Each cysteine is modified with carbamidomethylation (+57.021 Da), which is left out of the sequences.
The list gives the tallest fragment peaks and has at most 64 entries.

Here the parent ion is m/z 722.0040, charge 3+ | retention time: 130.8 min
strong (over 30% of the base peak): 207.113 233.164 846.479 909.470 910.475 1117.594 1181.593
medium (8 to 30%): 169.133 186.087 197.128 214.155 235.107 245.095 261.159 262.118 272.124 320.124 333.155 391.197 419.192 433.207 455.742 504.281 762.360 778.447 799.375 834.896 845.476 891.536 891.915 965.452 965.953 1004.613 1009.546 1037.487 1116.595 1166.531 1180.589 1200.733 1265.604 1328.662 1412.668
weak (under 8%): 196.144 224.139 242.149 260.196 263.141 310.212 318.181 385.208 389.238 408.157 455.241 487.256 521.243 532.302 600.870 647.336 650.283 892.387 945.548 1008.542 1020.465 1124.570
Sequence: SFFNAGQFVEQFDDEGAKK 0.99
Mods: none | Share of listed intensity explained: 22% | Protein: Hydrogenase small subunit (mbhS1, O66894) | Location: 236-254 | Species: Aquifex aeolicus | Residues whose order the peaks leave open: S1-F2, G6-Q7, Q11-F12, D14-K19
Annotated peaks:
647.336	y6
762.360	y7
1037.487	y9
1166.531	y10
1265.604	y11
1412.668	y12
799.375	y14++
834.896	y15++
891.915	y16++
965.452	y17++
235.107	b2
1020.465	y9-NH3
207.113	a2
333.155	int. FNA
965.953	y17++ isotope
Apparently also in the isolation window: LFGDVPM(+15.99)YIELK (2+, m/z 720.87): y2 260.196, b2 261.159, b3 318.181, y3 389.238, b4 433.207, y7 909.470, y8 1008.542, y10 1180.589

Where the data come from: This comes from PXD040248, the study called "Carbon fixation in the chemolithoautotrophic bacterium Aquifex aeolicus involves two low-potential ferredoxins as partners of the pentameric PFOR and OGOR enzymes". Sample source (organism): Aquifex aeolicus. Conditions of this sample: strain: VF5; material: cells; medium: SME mineral medium with thiosulfate under H2/CO2; time: late exponential phase; extract: total protein extract (5% SDS), S-Trap digestion. Proteins were subjected to digestion with trypsin. Recorded with HCD fragmentation (instrument: Q Exactive).